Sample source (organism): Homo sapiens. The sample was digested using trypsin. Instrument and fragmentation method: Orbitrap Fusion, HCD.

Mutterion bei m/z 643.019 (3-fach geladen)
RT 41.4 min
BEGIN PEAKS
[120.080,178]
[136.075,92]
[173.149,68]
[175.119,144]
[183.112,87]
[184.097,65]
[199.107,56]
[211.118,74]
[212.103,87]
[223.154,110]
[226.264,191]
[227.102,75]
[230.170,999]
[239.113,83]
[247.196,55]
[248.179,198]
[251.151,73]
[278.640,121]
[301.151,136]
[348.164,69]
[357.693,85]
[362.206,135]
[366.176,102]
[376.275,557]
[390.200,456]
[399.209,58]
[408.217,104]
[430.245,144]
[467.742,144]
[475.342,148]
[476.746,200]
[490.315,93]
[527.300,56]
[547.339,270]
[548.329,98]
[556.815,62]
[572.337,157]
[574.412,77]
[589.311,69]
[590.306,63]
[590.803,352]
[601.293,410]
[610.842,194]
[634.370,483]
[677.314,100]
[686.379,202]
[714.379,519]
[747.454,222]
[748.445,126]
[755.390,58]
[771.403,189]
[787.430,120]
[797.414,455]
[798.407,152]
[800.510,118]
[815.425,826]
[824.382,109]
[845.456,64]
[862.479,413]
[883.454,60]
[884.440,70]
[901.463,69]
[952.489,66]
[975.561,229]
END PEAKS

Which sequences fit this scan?
[+229.1629]-C[+57.0215]PNLTHLN[+0.9840]LSGNK[+229.1629]
Probability: 98%

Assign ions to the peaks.
230.17 -> whole tag, 815.43 -> b5, 376.28 -> y1, 714.38 -> b4, 634.37 -> y4, 390.20 -> b1, 797.41 -> b5-H2O, 862.48 -> y6, 601.29 -> b3, 590.80 -> b8++, 547.34 -> y3, 975.56 -> y7, 747.45 -> y5, 686.38 -> a4, 476.75 -> b6++, 798.41 -> b5-NH3, 467.74 -> b6-H2O++, 362.21 -> a1, 787.43 -> a5, 223.15 -> int HL-CO, 366.18 -> int HLN[+0.9840], 490.32 -> y2, 212.10 -> int PN, 239.11 -> int TH, 211.12 -> int TH-CO, 251.15 -> int HL, 952.49 -> b6, 845.46 -> y6-NH3, 556.82 -> y8++

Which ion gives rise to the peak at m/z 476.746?
Ion: b6++. m/z: 476.746. Corresponds to the first 6 residues (CPNLTH), charge 2+.

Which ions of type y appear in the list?
y1, y2, y3, y4, y5, y6, y7 and y8.

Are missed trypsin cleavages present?
No, none.